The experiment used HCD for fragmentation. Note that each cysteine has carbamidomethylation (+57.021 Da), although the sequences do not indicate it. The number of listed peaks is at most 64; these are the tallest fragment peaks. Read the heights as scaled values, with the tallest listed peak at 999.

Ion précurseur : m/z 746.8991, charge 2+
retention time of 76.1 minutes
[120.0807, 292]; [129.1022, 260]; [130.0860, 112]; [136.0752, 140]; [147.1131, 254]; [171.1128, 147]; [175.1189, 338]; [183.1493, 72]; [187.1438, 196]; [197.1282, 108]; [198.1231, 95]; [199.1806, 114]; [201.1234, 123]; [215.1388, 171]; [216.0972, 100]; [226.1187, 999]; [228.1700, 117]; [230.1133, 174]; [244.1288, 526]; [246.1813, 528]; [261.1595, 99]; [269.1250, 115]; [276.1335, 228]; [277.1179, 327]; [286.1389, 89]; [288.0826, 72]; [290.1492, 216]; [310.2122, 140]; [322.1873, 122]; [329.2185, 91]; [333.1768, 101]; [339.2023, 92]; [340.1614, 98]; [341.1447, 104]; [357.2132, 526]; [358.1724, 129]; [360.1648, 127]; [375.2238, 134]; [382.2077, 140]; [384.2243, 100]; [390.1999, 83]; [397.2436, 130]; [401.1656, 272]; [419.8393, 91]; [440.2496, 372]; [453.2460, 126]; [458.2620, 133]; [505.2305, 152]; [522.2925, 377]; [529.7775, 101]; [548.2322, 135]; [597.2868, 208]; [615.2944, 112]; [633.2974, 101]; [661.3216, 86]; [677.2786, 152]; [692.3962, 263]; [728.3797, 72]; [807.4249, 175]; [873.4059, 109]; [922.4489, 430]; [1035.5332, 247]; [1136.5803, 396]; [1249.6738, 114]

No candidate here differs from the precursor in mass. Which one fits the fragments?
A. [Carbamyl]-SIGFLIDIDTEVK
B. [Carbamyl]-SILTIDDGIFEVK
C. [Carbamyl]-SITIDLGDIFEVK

Best fit: B
Matches (b and y ions) = 5 for A, 13 for B and 9 for C.

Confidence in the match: very strong, 99%
Ion assignments: 120.0807 [immonium F], 129.1022 [y1-H2O], 130.0860 [y1-NH3], 147.1131 [y1], 171.1128 [int GI], 187.1438 [int LT-CO], 197.1282 [int LT-H2O], 215.1388 [int LT], 226.1187 [b2-H2O], 228.1700 [y2-H2O], 244.1288 [b2], 246.1813 [y2], 261.1595 [int IF], 277.1179 [int FE], 286.1389 [int DGI], 288.0826 [int DDG], 329.2185 [a3], 339.2023 [b3-H2O], 357.2132 [b3], 375.2238 [y3], 390.1999 [int IFE], 401.1656 [int IDDG], 440.2496 [b4-H2O], 458.2620 [b4], 522.2925 [y4], 692.3962 [y6], 807.4249 [y7], 922.4489 [y8], 1035.5332 [y9], 1136.5803 [y10], 1249.6738 [y11]